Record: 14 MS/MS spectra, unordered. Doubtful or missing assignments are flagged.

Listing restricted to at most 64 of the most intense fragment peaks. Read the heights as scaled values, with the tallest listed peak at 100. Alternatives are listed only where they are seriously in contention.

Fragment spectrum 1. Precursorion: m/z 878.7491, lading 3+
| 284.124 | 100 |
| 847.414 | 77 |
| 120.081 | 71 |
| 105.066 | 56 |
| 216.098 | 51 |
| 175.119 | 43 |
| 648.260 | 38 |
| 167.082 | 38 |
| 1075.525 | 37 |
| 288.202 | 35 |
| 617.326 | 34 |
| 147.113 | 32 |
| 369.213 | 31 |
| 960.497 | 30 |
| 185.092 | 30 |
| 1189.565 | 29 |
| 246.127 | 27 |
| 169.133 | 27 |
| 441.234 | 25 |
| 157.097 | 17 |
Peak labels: 175.119 y1; 288.202 y2; 617.326 y5; 847.414 y7; 960.497 y8; 1075.525 y9; 1189.565 y10; 157.097 int(PS-CO); 167.082 int(PS-H2O); 185.092 int(PS); 369.213 int(GPTL); 648.260 int(PSSFND); 120.081 immonium F
What it could be: {"ESGPTLDMPVPSSFNDITQ(+0.98)EAELR": "good, 90%"}
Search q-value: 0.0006 | Protein's organism: Rattus norvegicus | Stretches of unproven order: E1-F14, T18-Q19, E20-E22

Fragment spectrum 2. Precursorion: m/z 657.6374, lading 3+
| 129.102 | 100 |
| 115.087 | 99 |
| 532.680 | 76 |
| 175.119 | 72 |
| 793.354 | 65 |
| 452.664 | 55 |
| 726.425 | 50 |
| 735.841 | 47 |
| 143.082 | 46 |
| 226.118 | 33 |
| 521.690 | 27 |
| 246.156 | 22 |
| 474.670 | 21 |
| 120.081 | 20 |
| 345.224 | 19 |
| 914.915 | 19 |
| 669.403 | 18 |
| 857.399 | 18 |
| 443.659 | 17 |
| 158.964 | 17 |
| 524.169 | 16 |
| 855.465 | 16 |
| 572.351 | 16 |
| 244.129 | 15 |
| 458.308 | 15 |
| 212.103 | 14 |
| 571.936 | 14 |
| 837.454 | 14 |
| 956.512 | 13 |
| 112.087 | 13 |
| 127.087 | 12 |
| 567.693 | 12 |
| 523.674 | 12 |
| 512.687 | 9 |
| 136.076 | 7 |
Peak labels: 175.119 y1; 246.156 y2; 345.224 y3; 458.308 y4; 572.351 y5; 669.403 y6; 726.425 y7; 855.465 y8; 956.512 y9; 793.354 y14++; 857.399 y15++; 571.936 y15+++; 914.915 y16++; 143.082 b2; 837.454 y8-H2O; 115.087 a2; 212.103 int(PN); 244.129 int(DK); 112.087 immonium R-NH3; 120.081 immonium F
What it could be: {"AADKDNC(+57.02)FATEGPNLVAR + a sodium ion in place of a proton (+21.982 Da) (site open)": "good, 90%"}
Protein's organism: Rattus norvegicus

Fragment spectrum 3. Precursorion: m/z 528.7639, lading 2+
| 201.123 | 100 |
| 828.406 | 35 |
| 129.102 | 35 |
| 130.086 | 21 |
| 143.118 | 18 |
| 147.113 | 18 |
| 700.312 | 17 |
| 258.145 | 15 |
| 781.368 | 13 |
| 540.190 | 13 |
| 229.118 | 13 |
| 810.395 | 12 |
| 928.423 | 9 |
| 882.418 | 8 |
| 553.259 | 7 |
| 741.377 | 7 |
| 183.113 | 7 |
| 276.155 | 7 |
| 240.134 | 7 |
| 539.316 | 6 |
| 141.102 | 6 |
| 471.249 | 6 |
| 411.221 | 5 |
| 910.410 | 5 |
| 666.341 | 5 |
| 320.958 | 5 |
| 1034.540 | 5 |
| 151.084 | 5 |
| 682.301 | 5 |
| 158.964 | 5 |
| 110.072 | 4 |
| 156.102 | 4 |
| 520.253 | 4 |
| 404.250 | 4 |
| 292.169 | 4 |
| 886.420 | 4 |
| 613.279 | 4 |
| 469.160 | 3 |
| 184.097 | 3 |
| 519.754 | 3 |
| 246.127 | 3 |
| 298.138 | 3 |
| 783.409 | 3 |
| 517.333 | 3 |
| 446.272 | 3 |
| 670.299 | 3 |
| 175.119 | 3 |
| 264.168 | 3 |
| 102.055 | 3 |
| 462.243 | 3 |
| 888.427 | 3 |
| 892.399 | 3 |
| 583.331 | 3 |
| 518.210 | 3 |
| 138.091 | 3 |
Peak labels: 147.113 y1; 276.155 y2; 404.250 y3; 517.333 y4; 741.377 y6; 828.406 y7; 471.249 y8++; 229.118 b2; 540.190 b5; 781.368 b7; 910.410 b8; 129.102 y1-H2O; 130.086 y1-NH3; 258.145 y2-H2O; 810.395 y7-H2O; 462.243 y8-H2O++; 298.138 b3-H2O; 892.399 b8-H2O; 201.123 a2; 882.418 a8; 519.754 p-H2O++; 520.253 p-NH3++; 102.055 immonium E
What it could be: {"DLSSDIKEK with a sodium ion in place of a proton (+21.982 Da); the site is not settled": "good, 90%"}

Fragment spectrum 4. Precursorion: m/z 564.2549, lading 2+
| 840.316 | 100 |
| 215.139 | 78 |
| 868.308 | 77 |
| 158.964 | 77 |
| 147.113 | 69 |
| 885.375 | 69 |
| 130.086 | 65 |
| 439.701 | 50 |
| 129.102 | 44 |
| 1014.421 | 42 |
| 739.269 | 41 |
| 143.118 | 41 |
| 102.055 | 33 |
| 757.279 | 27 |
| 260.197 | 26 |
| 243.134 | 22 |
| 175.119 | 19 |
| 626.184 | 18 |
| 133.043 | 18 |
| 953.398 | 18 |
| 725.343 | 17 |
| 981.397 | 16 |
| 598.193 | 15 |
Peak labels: 147.113 y1; 260.197 y2; 725.343 y6; 885.375 y7; 1014.421 y8; 243.134 b2; 739.269 b6; 868.308 b7; 981.397 b8; 129.102 y1-H2O; 130.086 y1-NH3; 215.139 a2; 840.316 a7; 953.398 a8; 102.055 immonium E; 133.043 immonium C(cam)
What it could be: {"LEC(+57.02)EANEIK with a sodium ion in place of a proton (+21.982 Da); the site is not settled": "good, 90%"}

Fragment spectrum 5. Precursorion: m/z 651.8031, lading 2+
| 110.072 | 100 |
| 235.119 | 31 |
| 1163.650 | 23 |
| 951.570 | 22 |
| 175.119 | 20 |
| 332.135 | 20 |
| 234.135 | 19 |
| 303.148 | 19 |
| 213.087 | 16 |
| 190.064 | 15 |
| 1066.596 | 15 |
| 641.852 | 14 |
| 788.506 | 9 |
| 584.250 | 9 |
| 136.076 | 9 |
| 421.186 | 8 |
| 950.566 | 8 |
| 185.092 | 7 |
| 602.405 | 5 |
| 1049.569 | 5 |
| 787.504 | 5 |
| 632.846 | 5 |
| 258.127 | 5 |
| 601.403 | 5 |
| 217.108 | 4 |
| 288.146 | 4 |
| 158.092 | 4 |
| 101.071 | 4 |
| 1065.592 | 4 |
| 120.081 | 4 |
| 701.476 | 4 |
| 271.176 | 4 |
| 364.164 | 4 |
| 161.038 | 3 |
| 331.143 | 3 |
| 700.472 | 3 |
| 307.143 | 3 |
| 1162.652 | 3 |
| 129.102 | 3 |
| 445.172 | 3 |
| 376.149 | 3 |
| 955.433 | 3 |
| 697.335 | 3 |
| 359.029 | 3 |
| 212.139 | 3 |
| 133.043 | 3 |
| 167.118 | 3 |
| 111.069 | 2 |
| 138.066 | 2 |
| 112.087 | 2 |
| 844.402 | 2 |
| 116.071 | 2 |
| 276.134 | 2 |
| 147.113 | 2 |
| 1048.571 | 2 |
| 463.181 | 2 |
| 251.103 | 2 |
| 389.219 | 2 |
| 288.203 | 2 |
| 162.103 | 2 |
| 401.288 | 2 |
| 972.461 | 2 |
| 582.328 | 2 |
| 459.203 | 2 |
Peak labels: 147.113 y1; 307.143 y2; 364.164 y3; 421.186 y4; 584.250 y5; 697.335 y6; 844.402 y7; 972.461 y8; 331.143 b2; 459.203 b3; 129.102 y1-H2O; 955.433 y8-NH3; 190.064 a1; 303.148 a2; 101.071 immonium Q; 120.081 immonium F; 133.043 immonium C(cam); 136.076 immonium Y
What it could be: {"(+57.02)-C(+57.02)IQFIYGGC(+57.02)K": "fair, 70%", "other": "speculative, 30%"}

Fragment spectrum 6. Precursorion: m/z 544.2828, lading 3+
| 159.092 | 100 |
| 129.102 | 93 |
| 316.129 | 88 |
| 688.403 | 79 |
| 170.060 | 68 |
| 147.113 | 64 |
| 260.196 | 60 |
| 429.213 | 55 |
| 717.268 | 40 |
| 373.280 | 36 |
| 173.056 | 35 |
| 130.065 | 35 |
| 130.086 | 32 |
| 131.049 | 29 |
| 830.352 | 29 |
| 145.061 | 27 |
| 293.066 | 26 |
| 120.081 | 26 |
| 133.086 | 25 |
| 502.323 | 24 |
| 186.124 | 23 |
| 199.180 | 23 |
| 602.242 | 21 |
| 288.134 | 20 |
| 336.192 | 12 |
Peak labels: 147.113 y1; 260.196 y2; 373.280 y3; 502.323 y4; 688.403 y5; 173.056 b2; 602.242 b6; 717.268 b7; 830.352 b8; 129.102 y1-H2O; 130.086 y1-NH3; 336.192 y5-NH3++; 145.061 a2; 186.124 int(GK); 288.134 int(WE-CO); 316.129 int(WE); 429.213 int(IWE); 159.092 immonium W
What it could be: {"N(+0.98)GDGKEDLIWEILK": "firm, 98%"}
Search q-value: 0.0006 | Stretches of unproven order: N1-G2, D3-E6

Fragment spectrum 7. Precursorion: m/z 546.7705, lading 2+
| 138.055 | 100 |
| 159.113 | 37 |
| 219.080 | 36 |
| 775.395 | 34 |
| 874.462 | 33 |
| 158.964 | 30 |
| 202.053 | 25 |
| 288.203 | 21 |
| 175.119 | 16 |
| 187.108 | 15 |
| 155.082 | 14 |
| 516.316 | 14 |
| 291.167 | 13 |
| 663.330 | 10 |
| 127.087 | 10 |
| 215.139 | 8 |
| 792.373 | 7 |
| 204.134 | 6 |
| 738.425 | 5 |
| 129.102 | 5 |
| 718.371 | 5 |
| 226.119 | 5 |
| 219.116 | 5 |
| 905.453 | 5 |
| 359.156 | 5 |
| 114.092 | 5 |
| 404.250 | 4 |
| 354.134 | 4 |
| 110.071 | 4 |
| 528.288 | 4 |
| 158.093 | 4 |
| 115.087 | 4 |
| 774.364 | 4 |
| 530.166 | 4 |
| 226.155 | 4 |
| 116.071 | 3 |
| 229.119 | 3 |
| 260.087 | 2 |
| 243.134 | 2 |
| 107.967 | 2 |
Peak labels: 175.119 y1; 288.203 y2; 516.316 y4; 718.371 y6; 775.395 y7; 874.462 y8; 219.080 b2; 158.093 y1-NH3; 155.082 b2-CH4SO; 260.087 int(GSD); 359.156 int(VGSD)
What it could be: {"AM(+15.99)VGSDVELR": "firm, 99%"}
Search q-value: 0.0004 | Stretches of unproven order: A1-M2, S5-D6, V7-E8

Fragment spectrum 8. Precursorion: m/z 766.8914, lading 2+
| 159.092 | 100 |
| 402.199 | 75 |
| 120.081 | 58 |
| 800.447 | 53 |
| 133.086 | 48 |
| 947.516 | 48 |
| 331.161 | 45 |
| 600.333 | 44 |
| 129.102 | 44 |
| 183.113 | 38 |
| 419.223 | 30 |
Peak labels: 331.161 y3; 402.199 y4; 600.333 y6; 800.447 y8; 947.516 y9; 129.102 y1-H2O; 120.081 immonium F; 159.092 immonium W
What it could be: {"LNGDWFSIVVASN(-17.03)K": "tentative, 40%", "other": "tentative, 60%"}

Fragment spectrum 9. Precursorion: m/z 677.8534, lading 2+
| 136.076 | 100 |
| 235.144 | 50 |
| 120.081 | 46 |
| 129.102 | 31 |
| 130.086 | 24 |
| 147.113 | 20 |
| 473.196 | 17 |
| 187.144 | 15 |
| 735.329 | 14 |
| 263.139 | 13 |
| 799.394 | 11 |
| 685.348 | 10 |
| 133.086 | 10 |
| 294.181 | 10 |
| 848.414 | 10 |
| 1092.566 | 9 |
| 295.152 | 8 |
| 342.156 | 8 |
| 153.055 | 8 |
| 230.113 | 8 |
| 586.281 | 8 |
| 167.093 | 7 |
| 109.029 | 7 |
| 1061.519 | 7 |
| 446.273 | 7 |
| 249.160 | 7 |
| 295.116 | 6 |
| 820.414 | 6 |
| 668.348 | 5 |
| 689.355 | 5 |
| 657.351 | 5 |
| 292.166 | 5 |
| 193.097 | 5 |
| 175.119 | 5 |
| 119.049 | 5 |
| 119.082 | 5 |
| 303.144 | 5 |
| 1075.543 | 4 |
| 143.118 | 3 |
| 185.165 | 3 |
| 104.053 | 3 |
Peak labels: 147.113 y1; 294.181 y2; 1092.566 y8; 263.139 b2; 735.329 b5; 848.414 b6; 1061.519 b8; 129.102 y1-H2O; 130.086 y1-NH3; 1075.543 y8-NH3; 235.144 a2; 820.414 a6; 342.156 int(FH(+57.02)); 473.196 int(MFH(+57.02)); 586.281 int(MFH(+57.02)L); 104.053 immonium M; 120.081 immonium F; 136.076 immonium Y
What it could be: {"YVMFH(+57.02)LVNFK": "tentative, 50%", "YVM(+57.02)FHLVNFK": "speculative, 25%", "other": "speculative, 25%"}
Localization is not certain.

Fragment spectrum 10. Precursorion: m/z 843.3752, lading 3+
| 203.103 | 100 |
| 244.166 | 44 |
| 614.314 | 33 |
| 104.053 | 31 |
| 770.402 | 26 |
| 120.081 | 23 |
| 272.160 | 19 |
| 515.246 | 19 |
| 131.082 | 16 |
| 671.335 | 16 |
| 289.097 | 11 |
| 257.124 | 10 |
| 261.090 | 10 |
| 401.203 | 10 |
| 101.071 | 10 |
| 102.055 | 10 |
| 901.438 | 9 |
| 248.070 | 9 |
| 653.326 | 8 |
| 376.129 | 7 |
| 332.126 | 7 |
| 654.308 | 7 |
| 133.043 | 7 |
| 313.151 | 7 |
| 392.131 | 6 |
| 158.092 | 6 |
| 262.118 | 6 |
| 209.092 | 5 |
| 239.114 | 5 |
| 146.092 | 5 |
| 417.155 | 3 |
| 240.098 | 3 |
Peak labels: 203.103 y2; 272.160 b2; 401.203 b3; 515.246 b4; 614.314 b5; 671.335 b6; 770.402 b7; 901.438 b8; 313.151 y3-H2O; 653.326 b6-H2O; 654.308 b6-NH3; 131.082 a1; 244.166 a2; 248.070 int(SC(+57.02)); 257.124 int(QQ); 261.090 int(ME); 262.118 int(FN); 289.097 int(C(+57.02)Q); 332.126 int(MEA); 376.129 int(SC(+57.02)Q); 392.131 int(MME); 417.155 int(C(+57.02)QQ); 101.071 immonium Q; 102.055 immonium E; 104.053 immonium M; 120.081 immonium F; 133.043 immonium C(cam)
What it could be: {"(+57.02)-TLENVGVMMEAIFNSESC(+57.02)QQPS": "tentative, 40%", "other": "tentative, 60%"}

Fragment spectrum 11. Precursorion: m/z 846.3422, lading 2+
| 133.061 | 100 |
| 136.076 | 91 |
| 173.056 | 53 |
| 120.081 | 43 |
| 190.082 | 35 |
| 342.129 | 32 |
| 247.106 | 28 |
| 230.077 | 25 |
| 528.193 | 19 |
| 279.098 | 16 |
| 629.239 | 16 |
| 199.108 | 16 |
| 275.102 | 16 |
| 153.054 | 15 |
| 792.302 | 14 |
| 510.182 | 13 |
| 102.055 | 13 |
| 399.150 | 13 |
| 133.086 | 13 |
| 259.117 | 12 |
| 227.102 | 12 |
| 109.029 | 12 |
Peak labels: 133.061 y1; 190.082 y2; 247.106 y3; 199.108 b2; 629.239 b6; 792.302 b7; 173.056 y2-NH3; 230.077 y3-NH3; 227.102 int(PE); 279.098 int(YD); 342.129 int(PED); 399.150 int(PEDG); 528.193 int(PEDGE); 102.055 immonium E; 120.081 immonium F; 136.076 immonium Y
What it could be: {"TPEDGEYFVEYDGGN": "good, 90%"}
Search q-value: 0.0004 | Stretches of unproven order: T1-P2, E3-E6, F8-D12

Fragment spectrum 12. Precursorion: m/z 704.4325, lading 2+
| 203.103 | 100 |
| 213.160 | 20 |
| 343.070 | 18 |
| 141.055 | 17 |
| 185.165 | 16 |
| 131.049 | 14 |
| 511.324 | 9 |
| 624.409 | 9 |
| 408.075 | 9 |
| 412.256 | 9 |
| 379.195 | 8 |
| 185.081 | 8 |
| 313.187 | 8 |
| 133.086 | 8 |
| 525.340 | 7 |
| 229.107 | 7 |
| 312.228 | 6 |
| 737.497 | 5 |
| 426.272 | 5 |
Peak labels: 203.103 y2; 213.160 b2; 312.228 b3; 511.324 b6; 624.409 b7; 737.497 b8; 185.165 a2; 313.187 int(LQA); 426.272 int(ALLQ)
What it could be: {"IVVAGALLQAAVVPS": "good, 90%"}
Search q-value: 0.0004 | Protein's organism: Rattus norvegicus | Stretches of unproven order: I1-V2, A4-A6, Q9-V13, P14-S15

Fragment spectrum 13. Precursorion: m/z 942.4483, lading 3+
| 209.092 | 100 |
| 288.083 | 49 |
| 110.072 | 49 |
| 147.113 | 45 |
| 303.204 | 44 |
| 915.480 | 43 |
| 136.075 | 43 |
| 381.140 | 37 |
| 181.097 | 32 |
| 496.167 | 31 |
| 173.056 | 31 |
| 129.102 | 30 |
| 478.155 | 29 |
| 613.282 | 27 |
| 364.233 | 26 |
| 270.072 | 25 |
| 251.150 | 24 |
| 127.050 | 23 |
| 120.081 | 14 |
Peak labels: 147.113 y1; 303.204 y3; 915.480 y9; 209.092 b2; 381.140 b4; 496.167 b5; 129.102 y1-H2O; 478.155 b5-H2O; 181.097 a2; 173.056 int(GD); 251.150 int(LH); 288.083 int(GDD); 364.233 int(LLH); 613.282 int(PADITD); 110.072 immonium H; 136.075 immonium Y
What it could be: {"Q(-17.03)PGDDYSNDLMLLHLSQPADITDGVK": "speculative, 25%", "QPGDDYSN(-17.03)DLMLLHLSQPADITDGVK": "speculative, 5%", "other": "fair, 70%"}
Localization is not certain.

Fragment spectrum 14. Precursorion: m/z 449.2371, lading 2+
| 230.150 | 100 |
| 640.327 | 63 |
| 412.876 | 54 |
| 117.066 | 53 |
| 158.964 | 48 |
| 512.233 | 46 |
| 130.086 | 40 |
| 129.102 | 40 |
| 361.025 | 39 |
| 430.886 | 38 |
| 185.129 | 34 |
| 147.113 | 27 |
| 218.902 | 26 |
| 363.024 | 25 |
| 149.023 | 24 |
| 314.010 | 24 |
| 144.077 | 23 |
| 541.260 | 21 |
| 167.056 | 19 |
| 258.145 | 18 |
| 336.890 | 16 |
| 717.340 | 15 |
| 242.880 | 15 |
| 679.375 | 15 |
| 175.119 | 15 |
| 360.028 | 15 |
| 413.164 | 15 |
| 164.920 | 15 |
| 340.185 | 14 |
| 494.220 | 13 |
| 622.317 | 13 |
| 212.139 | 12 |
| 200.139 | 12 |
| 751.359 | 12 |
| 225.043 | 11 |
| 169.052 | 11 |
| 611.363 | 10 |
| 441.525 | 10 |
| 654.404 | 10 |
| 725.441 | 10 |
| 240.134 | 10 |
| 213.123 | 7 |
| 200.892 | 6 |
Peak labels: 147.113 y1; 541.260 y4; 640.327 y5; 258.145 b2; 494.220 b4; 622.317 b5; 751.359 b6; 129.102 y1-H2O; 130.086 y1-NH3; 240.134 b2-H2O; 340.185 b3-NH3; 230.150 a2
What it could be: {"KEVDKEK and a sodium ion in place of a proton (+21.982 Da), position not fixed by the fragments": "fair, 80%", "KEKDYSK": "speculative, 5%"}
More than one sequence is compatible with the scan.

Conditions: In terms of species, the sample is from Rattus norvegicus. Digestion enzyme: trypsin.